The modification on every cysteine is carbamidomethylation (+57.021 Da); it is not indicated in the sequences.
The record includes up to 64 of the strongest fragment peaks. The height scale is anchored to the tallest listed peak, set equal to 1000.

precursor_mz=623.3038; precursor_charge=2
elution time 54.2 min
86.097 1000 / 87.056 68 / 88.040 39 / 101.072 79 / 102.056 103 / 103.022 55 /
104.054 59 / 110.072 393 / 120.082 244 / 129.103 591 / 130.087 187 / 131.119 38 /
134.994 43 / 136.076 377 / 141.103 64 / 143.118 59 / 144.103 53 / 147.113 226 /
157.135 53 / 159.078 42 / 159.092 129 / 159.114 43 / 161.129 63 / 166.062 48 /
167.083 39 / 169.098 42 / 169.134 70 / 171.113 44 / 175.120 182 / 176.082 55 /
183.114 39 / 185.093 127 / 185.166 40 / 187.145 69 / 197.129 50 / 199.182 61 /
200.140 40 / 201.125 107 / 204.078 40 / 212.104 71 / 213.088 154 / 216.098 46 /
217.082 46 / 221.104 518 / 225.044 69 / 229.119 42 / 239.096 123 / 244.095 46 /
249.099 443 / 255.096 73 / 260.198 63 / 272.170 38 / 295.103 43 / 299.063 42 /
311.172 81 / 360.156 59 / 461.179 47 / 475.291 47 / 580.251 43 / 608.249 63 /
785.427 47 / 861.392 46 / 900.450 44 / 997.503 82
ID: (pyro)-QHPDFYTNLK
Confidence: very high
PTMs: cyclisation to pyroglutamate on the N-terminus
Calculated monoisotopic mass: 1244.5826 Da
Mass error: +8.4 ppm
Share of listed intensity explained: 67%
Bonds covered: 7 of 9
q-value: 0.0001
Protein's organism: Kuenenia stuttgartiensis
Explained peaks:
147.113: y1
260.198: y2
475.291: y4
785.427: y6
900.450: y7
997.503: y8
249.099: b2
461.179: b4
608.249: b5
129.103: y1-H2O
130.087: y1-NH3
221.104: a2
580.251: a5
185.093: internal PD-CO
213.088: internal PD
216.098: internal TN
360.156: internal PDF
86.097: imm. L/I
87.056: imm. N
88.040: imm. D
101.072: imm. Q
110.072: imm. H
120.082: imm. F
136.076: imm. Y

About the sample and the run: Species listed for the study: Candidatus Kuenenia stuttgartensis and Candidatus Brocadia sapporoensis. The sample: material: enrichment culture biomass. The protease here was trypsin. The spectra come from Q Exactive, and fragmentation was by HCD.